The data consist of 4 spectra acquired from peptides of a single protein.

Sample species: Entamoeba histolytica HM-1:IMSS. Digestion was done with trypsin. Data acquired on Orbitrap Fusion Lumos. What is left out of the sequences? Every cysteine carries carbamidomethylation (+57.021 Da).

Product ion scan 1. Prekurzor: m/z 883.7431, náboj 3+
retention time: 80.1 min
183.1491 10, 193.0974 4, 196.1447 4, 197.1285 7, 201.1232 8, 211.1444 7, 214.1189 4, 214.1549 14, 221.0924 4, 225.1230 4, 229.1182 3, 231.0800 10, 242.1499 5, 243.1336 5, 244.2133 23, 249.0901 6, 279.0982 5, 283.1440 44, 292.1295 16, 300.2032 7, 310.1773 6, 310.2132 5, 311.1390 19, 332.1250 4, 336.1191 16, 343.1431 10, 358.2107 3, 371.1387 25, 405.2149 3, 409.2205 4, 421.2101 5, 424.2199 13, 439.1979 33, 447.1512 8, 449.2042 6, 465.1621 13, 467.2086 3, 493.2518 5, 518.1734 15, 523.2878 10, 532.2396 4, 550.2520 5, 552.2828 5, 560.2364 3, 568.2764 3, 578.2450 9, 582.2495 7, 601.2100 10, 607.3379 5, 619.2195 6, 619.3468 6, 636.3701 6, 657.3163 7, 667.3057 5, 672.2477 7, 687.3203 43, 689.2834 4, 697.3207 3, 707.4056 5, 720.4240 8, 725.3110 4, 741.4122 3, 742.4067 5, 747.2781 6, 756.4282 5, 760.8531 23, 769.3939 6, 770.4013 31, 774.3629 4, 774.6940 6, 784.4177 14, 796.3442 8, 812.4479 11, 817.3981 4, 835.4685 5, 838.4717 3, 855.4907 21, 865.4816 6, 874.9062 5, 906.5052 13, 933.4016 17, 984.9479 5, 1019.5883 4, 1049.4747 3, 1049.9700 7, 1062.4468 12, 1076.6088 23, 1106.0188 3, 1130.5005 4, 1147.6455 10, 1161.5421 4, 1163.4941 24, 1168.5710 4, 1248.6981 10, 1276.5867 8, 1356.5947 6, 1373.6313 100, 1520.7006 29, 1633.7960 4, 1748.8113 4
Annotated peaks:
y3 +SFR 409.2205
y5 +EE 667.3057
y6 +E 796.3442
y7 +H 933.4016
y7++ 467.2086
y8 +E 1062.4468
y9 +T 1163.4941
y9++ 582.2495
y11++ +PI 687.3203
y12 +F 1520.7006
y12++ 760.8531
y13 +I 1633.7960
y13++ 817.3981
y14 +D 1748.8113
y14++ 874.9062
y16++ +GY 984.9479
y17++ +E 1049.4747
y18++ +I 1106.0188
b2 +FY 311.1390
b3 +Q 439.1979
b4 +I 552.2828
b10 1276.5867
b11 +P 1373.6313
y19-NH3++ 1161.5421
b11-NH3 1356.5947
a2 283.1440
internal PI-CO 183.1491
internal GY-CO 193.0974
internal DI-CO 201.1232
internal PI 211.1444
internal QI-CO 214.1549
internal GY 221.0924
internal IE-H2O 225.1230
internal DI 229.1182
internal QI 242.1499
internal IE 243.1336
internal YD 279.0982
internal YQ 292.1295
internal GYD 336.1191
internal IFP 358.2107
internal YQI 405.2149
internal GYDI 449.2042
internal EGYD 465.1621
y17++ M+1 1049.9700
ID: FYQIEGYDIFPITEHEEESFR, probability 99%

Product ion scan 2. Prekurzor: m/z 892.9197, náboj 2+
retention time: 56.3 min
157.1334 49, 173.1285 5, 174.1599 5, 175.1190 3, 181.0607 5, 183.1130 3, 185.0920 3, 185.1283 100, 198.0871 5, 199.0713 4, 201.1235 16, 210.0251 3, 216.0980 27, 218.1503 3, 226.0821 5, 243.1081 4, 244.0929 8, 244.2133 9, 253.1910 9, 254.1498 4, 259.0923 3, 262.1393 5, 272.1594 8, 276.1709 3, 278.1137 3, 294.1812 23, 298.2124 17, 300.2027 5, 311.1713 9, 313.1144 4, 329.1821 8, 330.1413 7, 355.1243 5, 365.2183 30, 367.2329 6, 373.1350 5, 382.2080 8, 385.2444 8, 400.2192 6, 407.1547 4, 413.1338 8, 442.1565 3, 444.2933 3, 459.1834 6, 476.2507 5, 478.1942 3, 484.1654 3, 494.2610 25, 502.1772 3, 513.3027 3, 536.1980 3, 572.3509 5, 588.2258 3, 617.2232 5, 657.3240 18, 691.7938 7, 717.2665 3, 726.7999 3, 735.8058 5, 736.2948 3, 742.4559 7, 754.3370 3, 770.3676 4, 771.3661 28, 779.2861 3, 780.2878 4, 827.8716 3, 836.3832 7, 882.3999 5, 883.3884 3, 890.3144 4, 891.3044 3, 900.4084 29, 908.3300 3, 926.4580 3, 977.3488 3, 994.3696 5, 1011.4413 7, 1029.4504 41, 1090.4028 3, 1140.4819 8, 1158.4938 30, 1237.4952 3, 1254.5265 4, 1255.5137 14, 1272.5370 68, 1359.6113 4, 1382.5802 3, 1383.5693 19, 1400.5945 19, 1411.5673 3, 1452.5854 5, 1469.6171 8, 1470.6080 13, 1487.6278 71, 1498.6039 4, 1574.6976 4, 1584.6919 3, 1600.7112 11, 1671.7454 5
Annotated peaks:
y2 +FK 294.1812
y3 +A 365.2183
y4 +E 494.2610
y5 +Y 657.3240
y6 +N 771.3661
y7 +E 900.4084
y8 +E 1029.4504
y9 +E 1158.4938
y10 +N 1272.5370
y11 +Q 1400.5945
y12 +S 1487.6278
y13 +I 1600.7112
y14 +A 1671.7454
y14++ 836.3832
b2 +IA 185.1283
b3 +I 298.2124
b4 +S 385.2444
b5 +Q 513.3027
y2-H2O 276.1709
y4-H2O 476.2507
y6-NH3 754.3370
y7-H2O 882.3999
y7-NH3 883.3884
y8-H2O 1011.4413
y9-H2O 1140.4819
y10-H2O 1254.5265
y10-NH3 1255.5137
y11-H2O 1382.5802
y11-NH3 1383.5693
y11-H2O++ 691.7938
y12-H2O 1469.6171
y12-NH3 1470.6080
y12-NH3++ 735.8058
y14-NH3++ 827.8716
b4-H2O 367.2329
a2 157.1334
internal IS-CO 173.1285
internal IS-H2O 183.1130
internal SQ-H2O 198.0871
internal IS 201.1235
internal SQ 216.0980
internal NE-H2O 226.0821
internal QN 243.1081
internal NE 244.0929
internal AIS-H2O 254.1498
internal EE 259.0923
internal AIS 272.1594
internal NY 278.1137
internal ISQ-H2O 311.1713
internal ISQ 329.1821
internal SQN 330.1413
internal NEE-H2O 355.1243
internal NEE 373.1350
internal AISQ 400.2192
internal ENY 407.1547
internal SQNE 459.1834
internal NYEA 478.1942
internal NEEE 502.1772
internal EENY 536.1980
ID: IAISQNEEENYEAFK, probability 99%

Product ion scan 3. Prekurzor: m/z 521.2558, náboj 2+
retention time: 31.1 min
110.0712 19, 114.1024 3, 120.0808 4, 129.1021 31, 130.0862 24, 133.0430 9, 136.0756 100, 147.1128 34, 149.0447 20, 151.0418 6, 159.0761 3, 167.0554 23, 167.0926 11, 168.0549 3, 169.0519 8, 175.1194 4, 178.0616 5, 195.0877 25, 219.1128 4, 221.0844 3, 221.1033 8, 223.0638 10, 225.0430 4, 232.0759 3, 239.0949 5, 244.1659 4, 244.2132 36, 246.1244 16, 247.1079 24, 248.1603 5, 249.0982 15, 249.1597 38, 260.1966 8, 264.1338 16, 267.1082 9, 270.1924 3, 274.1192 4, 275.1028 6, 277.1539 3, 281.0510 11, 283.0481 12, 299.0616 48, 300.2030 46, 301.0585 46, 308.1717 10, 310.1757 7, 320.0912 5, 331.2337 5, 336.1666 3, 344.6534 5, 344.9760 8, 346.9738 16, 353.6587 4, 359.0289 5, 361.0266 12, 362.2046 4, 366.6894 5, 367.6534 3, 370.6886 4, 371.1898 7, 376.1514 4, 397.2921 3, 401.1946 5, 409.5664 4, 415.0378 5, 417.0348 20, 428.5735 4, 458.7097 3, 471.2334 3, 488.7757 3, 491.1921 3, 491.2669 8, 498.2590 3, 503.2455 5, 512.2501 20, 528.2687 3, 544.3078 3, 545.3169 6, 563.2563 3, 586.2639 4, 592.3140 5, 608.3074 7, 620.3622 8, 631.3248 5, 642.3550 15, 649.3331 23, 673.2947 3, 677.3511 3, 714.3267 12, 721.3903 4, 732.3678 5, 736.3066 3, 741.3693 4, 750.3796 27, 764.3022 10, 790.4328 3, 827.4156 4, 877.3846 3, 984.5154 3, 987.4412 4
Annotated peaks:
y1 +K 147.1128
y2 +L 260.1966
y3 +A 331.2337
y4 +C 491.2669
y5 +T 592.3140
y6 +G 649.3331
y7 +T 750.3796
y1-H2O 129.1021
y1-NH3 130.0862
y6-H2O 631.3248
y7-H2O 732.3678
y7-H2O++ 366.6894
b2-H2O 274.1192
b2-NH3 275.1028
b3-NH3 376.1514
b7-H2O 764.3022
b8-H2O 877.3846
a2 264.1338
parent-H2O++ 512.2501
imm(C(cam)) 133.0430
imm(Y) 136.0756
ID: QYTGTCALK, probability 99%

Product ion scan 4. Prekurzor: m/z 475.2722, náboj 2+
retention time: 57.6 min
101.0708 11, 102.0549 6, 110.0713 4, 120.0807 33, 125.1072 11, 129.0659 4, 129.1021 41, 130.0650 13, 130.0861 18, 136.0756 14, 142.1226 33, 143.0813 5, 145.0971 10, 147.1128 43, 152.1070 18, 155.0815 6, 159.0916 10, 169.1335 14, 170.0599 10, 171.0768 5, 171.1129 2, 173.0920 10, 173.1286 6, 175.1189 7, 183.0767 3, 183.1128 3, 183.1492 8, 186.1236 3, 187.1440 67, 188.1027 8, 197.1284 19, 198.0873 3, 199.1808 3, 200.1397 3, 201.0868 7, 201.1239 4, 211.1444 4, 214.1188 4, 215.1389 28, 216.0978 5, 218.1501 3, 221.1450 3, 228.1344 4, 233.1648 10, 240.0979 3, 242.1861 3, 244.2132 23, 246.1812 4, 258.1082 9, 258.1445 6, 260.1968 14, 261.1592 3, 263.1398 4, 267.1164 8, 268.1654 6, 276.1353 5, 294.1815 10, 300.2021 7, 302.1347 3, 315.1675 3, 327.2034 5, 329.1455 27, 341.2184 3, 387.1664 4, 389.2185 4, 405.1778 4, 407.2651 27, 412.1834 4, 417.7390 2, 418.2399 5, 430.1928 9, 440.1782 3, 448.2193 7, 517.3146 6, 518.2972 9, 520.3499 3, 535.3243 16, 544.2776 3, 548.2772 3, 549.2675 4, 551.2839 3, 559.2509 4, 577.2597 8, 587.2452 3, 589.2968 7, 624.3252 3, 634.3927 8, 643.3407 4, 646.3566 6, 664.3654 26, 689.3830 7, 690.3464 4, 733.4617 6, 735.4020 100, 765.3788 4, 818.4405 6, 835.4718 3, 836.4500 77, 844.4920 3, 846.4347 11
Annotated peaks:
y1 +K 147.1128
y2 +L 260.1968
y3 +F 407.2651
y4 +Q 535.3243
y4++ 268.1654
y5 +E 664.3654
y6 +A 735.4020
y7 +T 836.4500
b2 +LT 215.1389
b6 690.3464
y1-H2O 129.1021
y1-NH3 130.0861
y2-H2O 242.1861
y4-H2O 517.3146
y4-NH3 518.2972
y5-H2O 646.3566
y7-H2O 818.4405
b2-H2O 197.1284
a2 187.1440
internal TA-CO 145.0971
internal TA-H2O 155.0815
internal TA 173.0920
internal AE-H2O 183.0767
internal AE 201.0868
internal FL-CO 233.1648
internal EQ-H2O 240.0979
internal EQ 258.1082
internal FL 261.1592
internal QF 276.1353
internal TAE 302.1347
internal AEQ 329.1455
internal EQF-H2O 387.1664
internal QFL 389.2185
internal EQF 405.1778
internal TAEQ 430.1928
imm(Q) 101.0708
imm(E) 102.0549
imm(F) 120.0807
ID: LTAEQFLK, probability 99%

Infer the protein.
Phosphoinositide phosphatase, putative (EHI_141860, C4LW32).

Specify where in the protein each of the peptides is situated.
FYQIEGYDIFPITEHEEESFR (87-107), IAISQNEEENYEAFK (266-280), LTAEQFLK (393-400), QYTGTCALK (437-445).

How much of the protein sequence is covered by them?
Together they cover 53 out of 586 residues (9%).